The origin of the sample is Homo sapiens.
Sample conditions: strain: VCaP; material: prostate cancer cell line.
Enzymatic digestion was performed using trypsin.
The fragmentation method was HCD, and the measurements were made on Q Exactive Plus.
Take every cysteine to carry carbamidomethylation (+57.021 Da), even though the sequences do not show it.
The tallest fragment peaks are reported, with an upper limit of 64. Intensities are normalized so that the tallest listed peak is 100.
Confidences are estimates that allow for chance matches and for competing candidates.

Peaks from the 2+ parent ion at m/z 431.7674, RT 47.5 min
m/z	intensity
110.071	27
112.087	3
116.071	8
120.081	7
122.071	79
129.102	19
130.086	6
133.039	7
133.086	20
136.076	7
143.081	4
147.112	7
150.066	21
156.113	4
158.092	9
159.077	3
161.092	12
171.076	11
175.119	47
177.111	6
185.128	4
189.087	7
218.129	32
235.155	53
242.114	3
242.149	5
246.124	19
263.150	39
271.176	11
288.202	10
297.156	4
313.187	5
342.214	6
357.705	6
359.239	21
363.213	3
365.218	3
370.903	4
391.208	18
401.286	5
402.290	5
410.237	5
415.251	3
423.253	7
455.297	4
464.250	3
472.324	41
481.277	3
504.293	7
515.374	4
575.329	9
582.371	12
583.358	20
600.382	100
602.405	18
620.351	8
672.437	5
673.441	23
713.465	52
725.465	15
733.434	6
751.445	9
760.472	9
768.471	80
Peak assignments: 175.12 y1+ | 288.20 y2+ | 359.24 y3+ | 472.32 y4+ | 391.21 b3+ | 504.29 b4+ | 575.33 b5+ | 158.09 y1-NH3+ | 271.18 y2-NH3+ | 342.21 y3-NH3+ | 455.30 y4-NH3+ | 363.21 a3+ | 423.25 prec-NH3++ | 112.09 immonium R-NH3 | 120.08 immonium F
Best candidate: SRFLALR (confidence 0.90)
Modified residues: none
Calculated mass: 861.5185 Da
Mass error: +2.1 ppm
Matched intensity: 20%
Bond coverage: 4 of 6
Order taken from the database: S1-F3